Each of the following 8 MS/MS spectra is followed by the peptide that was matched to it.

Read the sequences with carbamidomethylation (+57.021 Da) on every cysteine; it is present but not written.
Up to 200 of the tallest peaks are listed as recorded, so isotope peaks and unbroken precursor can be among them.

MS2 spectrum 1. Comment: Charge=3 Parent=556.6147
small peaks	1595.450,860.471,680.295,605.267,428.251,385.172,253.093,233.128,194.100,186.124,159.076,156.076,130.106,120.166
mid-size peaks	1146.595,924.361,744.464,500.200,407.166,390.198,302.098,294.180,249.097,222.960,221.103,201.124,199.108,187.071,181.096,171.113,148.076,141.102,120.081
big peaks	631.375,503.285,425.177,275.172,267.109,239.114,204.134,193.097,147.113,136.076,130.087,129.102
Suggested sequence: HEGTPTGEDIKIDAGK
Match confidence: confident, 99%
Lower-ranked matches: none found
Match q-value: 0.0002 | Residues the ladder does not order: H1-E2, G3-T4, T6-G7, E8-D9
Matched peaks: y1-H2O = 129.10, b2 = 267.11, y3 = 275.17, y5 = 503.29, y1 = 147.11, y2 = 204.13, b4 = 425.18, y1-NH3 = 130.09, a2 = 239.11, y6 = 631.38, b9 = 924.36, b4-H2O = 407.17, y4 = 390.20, b2-H2O = 249.10, internal PTGED = 500.20, internal TP-CO = 171.11, internal TP = 199.11, internal EG = 187.07, y7 = 744.46, internal GED = 302.10, internal TP-H2O = 181.10, y11 = 1146.60, y2-H2O = 186.12, internal GT = 159.08, b6-H2O = 605.27, internal KIDA = 428.25, y1-H2O isotope = 130.11, internal EGTP = 385.17, b7 = 680.30

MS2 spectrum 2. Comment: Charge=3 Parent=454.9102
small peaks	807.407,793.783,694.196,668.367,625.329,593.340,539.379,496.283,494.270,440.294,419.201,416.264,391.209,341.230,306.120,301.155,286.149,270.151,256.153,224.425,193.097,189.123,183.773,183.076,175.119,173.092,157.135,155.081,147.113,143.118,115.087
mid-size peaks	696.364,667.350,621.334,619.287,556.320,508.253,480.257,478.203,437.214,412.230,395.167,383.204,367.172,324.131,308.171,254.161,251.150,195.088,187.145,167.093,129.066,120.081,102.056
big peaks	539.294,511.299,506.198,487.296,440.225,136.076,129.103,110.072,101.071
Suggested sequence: RPEGVQAEGHLLG
Match confidence: confident, 99%
Lower-ranked matches: none found
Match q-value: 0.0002 | Residues the ladder does not order: R1-P2, G9-L11, L12-G13
Matched peaks: b4 = 440.23, b5 = 539.29, a5 = 511.30, immonium H = 110.07, immonium Q = 101.07, internal GHL = 308.17, internal AEGH = 395.17, b2 = 254.16, b3 = 383.20, b6 = 667.35, internal EGH = 324.13, immonium E = 102.06, a4 = 412.23, y7 = 696.36, internal EGHL = 437.21, y5 = 496.28, y6 = 625.33, y8-NH3 = 807.41, y2 = 189.12, internal EGH-H2O = 306.12, b5²⁺ = 270.15

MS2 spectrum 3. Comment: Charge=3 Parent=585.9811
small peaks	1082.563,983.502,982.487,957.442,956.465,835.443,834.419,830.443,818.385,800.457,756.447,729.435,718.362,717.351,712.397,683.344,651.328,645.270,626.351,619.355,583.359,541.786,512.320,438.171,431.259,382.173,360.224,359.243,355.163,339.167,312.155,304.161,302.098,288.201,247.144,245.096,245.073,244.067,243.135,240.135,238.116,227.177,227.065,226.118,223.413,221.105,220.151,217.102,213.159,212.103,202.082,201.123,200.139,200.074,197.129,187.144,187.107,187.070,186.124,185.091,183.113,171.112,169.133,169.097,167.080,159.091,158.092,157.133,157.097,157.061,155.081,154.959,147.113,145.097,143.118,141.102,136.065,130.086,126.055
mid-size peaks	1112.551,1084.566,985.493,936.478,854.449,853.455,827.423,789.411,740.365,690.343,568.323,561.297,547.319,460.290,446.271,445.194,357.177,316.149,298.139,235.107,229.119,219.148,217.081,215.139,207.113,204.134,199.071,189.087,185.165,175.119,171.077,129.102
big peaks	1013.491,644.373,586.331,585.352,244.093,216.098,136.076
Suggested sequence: IRLEAEDEGVPSTAIR
Match confidence: confident, 99%
Lower-ranked matches: none found
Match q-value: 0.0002 | Source protein: Cyclin-dependent kinase 1 (BJF96_g2740, A0A2J8FLP3) | Residues the ladder does not order: I1-E4
Matched peaks: y6 = 644.37, b9 = 1013.49, y1 = 175.12, y5 = 547.32, a10 = 1084.57, b7 = 827.42, b13-H2O²⁺ = 690.34, internal PSTA = 357.18, y4 = 460.29, b10 = 1112.55, a9 = 985.49, b6 = 712.40, y1-NH3 = 158.09, b4 = 512.32, y6-H2O = 626.35, b5 = 583.36, b8 = 956.47, internal DEG = 302.10, y2 = 288.20, y8 = 800.46, y3 = 359.24

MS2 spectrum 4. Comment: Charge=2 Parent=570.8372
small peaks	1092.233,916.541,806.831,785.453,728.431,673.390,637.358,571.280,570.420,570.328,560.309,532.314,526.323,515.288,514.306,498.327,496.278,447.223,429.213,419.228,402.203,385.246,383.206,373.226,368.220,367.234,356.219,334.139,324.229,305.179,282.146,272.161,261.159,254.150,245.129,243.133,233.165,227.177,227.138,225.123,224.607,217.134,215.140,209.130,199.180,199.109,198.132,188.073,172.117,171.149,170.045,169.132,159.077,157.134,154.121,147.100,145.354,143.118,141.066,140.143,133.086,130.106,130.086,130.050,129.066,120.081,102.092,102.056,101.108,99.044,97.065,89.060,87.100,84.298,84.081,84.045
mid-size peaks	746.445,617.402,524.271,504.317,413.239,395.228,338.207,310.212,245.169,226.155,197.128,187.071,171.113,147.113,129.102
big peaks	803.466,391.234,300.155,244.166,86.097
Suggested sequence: (pyro)-QIIGELIFPK
Match confidence: confident, 99%
Lower-ranked matches: none found
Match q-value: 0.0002 | Residues the ladder does not order: Q1-I2
Matched peaks: immonium L/I = 86.10, y2 = 244.17, y7 = 803.47, y3 = 391.23, internal IGE = 300.16, y5 = 617.40, b3 = 338.21, internal GE = 187.07, a2 = 197.13, y1 = 147.11, b5 = 524.27, internal IIGE = 413.24, b4 = 395.23, y2-H2O = 226.16, y4 = 504.32, internal IG = 171.11, a3 = 310.21, y1-H2O = 129.10, y6 = 746.45, y2 isotope = 245.17, y1-NH3 = 130.09, immonium K-NH3 = 84.08, immonium L/I isotope = 87.10, b2 = 225.12, internal II = 227.18, internal FP = 245.13, internal EL = 243.13, immonium F = 120.08, b6 = 637.36, internal II-CO = 199.18, y3-H2O = 373.23, internal FP-CO = 217.13, y7-H2O = 785.45, internal ELI = 356.22, internal GE-CO = 159.08, internal IG-CO = 143.12, immonium E = 102.06, a4 = 367.23, a5 = 496.28, a1 = 84.05, a2 isotope = 198.13, internal IF = 261.16, internal EL-CO = 215.14, immonium K = 101.11, internal GE isotope = 188.07, y6-H2O = 728.43, internal IF-CO = 233.17, internal IG isotope = 172.12, internal IGE-H2O = 282.15, y2-NH3 = 227.14, y1-H2O isotope = 130.11

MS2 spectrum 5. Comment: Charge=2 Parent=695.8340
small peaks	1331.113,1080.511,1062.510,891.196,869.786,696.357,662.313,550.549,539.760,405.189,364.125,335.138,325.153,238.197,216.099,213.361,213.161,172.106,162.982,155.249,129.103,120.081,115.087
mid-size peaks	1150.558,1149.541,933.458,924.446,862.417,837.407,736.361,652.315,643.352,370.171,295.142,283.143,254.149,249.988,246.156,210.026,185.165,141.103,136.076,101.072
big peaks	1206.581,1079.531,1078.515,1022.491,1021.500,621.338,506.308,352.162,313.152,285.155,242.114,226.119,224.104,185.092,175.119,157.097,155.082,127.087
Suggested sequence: SPGAGPSTDDFLAR
Match confidence: confident, 99%
Lower-ranked matches: none found
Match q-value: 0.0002 | Residues the ladder does not order: F11-L12
Matched peaks: b3 = 242.11, a2 = 157.10, y10 = 1078.52, internal PG = 155.08, y9 = 1021.50, y4 = 506.31, b2 = 185.09, y12 = 1206.58, a4 = 285.16, y1 = 175.12, internal PG-CO = 127.09, b4 = 313.15, internal PGA = 226.12, y5 = 621.34, b3-H2O = 224.10, b5-H2O = 352.16, y7 = 837.41, b4-H2O = 295.14, y8 = 924.45, y6 = 736.36, b5 = 370.17, y11 = 1149.54, y2 = 246.16, y13²⁺ = 652.32, y10²⁺ = 539.76, immonium F = 120.08

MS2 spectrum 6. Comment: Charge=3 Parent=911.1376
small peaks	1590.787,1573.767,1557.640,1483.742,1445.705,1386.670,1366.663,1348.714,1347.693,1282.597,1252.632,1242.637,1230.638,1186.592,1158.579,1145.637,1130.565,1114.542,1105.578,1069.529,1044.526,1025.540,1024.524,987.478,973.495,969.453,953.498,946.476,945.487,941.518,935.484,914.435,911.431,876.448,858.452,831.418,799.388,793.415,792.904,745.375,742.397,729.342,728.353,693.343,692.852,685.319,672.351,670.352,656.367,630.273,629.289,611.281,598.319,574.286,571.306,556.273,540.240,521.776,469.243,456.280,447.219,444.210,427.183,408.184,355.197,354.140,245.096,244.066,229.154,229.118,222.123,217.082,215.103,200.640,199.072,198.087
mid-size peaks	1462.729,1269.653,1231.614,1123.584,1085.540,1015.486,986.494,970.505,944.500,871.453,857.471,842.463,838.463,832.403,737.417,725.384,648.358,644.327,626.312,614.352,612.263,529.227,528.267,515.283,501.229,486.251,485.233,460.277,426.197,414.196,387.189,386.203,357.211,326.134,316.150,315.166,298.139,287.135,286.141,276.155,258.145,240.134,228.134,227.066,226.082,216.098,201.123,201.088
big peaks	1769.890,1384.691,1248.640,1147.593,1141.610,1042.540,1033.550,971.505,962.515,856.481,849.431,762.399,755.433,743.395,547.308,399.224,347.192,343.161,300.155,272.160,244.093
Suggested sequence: (ac)-SAVVEKVTDAVQDVTNALSNTSIAEK
Match confidence: confident, 99%
Lower-ranked matches: none found
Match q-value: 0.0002 | Source protein: RRM domain-containing protein (BJF96_g2511, A0A2J8FCL4) | Residues the ladder does not order: S1-A2, E25-K26
Matched peaks: y8 = 849.43, b3 = 300.16, y9 = 962.52, y3 = 347.19, y12 = 1248.64, b4 = 399.22, b11 = 1141.61, b9 = 971.51, y11 = 1147.59, b7 = 755.43, internal QD = 244.09, b17 = 1769.89, y10 = 1033.55, y7 = 762.40, a3 = 272.16, b13 = 1384.69, b10 = 1042.54, internal VQD = 343.16, b8 = 856.48, y5 = 547.31, internal TN = 216.10, y2-H2O = 258.15, b5 = 528.27, y2 = 276.16, internal TNA = 287.14, y4 = 460.28, y6 = 648.36, y14 = 1462.73, y12-NH3 = 1231.61, b2 = 201.09, b9²⁺ = 486.25, b12 = 1269.65, internal DAV = 286.14, internal VTD = 316.15, internal VTDA = 387.19, internal VTN = 315.17, internal VEK = 357.21, internal DAVQ = 414.20, b7-H2O = 737.42, internal VTNA = 386.20, b8-H2O = 838.46, internal VTD-H2O = 298.14, internal VQ = 228.13, y9-H2O = 944.50, y8-NH3 = 832.40, b11-H2O = 1123.58, internal VT = 201.12, y11-NH3 = 1130.57, y8-H2O = 831.42, internal QDVT = 444.21, y9-NH3 = 945.49, y7-NH3 = 745.38, y12-H2O = 1230.64, b14 = 1483.74, b10-H2O = 1024.52, y13 = 1347.69, y14-NH3 = 1445.71, b6 = 656.37, b13-H2O = 1366.66, b15²⁺ = 792.90, b14²⁺ = 742.40, b11²⁺ = 571.31, b9-H2O = 953.50, internal DV = 215.10, internal TN-H2O = 198.09, internal TD-H2O = 199.07, internal VE = 229.12, b13²⁺ = 692.85, internal VVEK = 456.28, internal QD isotope = 245.10, y15-NH3 = 1573.77, b17-H2O²⁺ = 876.45, b10²⁺ = 521.78, y22-NH3²⁺ = 1158.58, internal TD = 217.08, b12-NH3 = 1252.63, y15 = 1590.79

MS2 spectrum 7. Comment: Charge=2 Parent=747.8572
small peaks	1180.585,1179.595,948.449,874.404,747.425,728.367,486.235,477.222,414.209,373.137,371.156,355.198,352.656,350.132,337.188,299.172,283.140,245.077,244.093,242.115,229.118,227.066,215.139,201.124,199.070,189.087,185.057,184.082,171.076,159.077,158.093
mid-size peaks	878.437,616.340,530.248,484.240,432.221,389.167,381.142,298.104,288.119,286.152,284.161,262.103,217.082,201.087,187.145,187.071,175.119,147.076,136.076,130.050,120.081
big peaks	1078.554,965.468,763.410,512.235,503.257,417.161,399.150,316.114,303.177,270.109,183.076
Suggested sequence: (ac)-SADTISDFLAEQR
Match confidence: confident, 99%
Lower-ranked matches: none found
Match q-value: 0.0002 | Residues the ladder does not order: none
Matched peaks: y8 = 965.47, b4-H2O = 399.15, b4 = 417.16, y2 = 303.18, y4 = 503.26, y6 = 763.41, b5-H2O = 512.24, b3 = 316.11, b2-H2O = 183.08, y9 = 1078.55, y3 = 432.22, y7 = 878.44, internal AD = 187.07, y1 = 175.12, a3 = 288.12, b1 = 130.05, y5 = 616.34, internal DT = 217.08, b5 = 530.25, b2 = 201.09, a4 = 389.17, internal TI-CO = 187.15, y2-NH3 = 286.15, immonium F = 120.08, b3-H2O = 298.10, internal DT-H2O = 199.07, y10 = 1179.60, internal AD-CO = 159.08, internal DT-CO = 189.09, y1-NH3 = 158.09, internal TI = 215.14, y8-NH3 = 948.45, y4-NH3 = 486.24, y3-H2O = 414.21, internal SDF = 350.13, internal IS = 201.12, b2-H2O isotope = 184.08

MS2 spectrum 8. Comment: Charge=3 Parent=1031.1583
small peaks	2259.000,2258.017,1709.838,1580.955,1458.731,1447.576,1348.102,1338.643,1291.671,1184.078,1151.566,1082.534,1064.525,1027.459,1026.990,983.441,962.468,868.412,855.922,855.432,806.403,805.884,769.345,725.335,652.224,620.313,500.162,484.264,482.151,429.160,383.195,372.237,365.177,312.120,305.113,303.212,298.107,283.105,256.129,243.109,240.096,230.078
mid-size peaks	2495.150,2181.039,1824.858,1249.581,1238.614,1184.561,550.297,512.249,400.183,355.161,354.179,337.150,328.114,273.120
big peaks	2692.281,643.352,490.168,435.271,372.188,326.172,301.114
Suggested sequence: ADNVPVEWEQVDVTGVDASSGRTEDLFR
Match confidence: probable, 90%
Lower-ranked matches: none found
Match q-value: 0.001 | Source protein: Isocitrate dehydrogenase [NAD] subunit 1, mitochondrial (BJF96_g6384, A0A2J8BZZ0) | Residues the ladder does not order: A1-N3, P5-E7, E9-Q10, T14-D17, A18-E24, L26-R28
Matched peaks: y24 = 2692.28, b3 = 301.11, y3 = 435.27, a4 = 372.19, internal PVE = 326.17, b4 = 400.18, y11 = 1238.61, y20 = 2181.04, a3 = 273.12, b11-H2O = 1249.58, internal PVEW = 512.25, y17 = 1824.86, y4 = 550.30, b3-H2O = 283.11, internal DN = 230.08, y21²⁺ = 1184.08, b7 = 725.34, y16 = 1709.84, y16²⁺ = 855.43, y15²⁺ = 805.88, y18²⁺ = 962.47, internal PVEWEQ = 769.35

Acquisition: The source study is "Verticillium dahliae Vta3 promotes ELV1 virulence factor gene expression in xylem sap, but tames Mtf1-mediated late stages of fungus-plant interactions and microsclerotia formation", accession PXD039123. Origin (species): Verticillium dahliae JR2. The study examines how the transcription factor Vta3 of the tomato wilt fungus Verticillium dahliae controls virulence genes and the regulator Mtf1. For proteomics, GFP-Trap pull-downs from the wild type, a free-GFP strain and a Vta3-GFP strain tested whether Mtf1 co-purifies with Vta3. The protease here was trypsin. The instrument was Q Exactive HF. Fragments with a clear isotope pattern were recalculated as singly charged ions.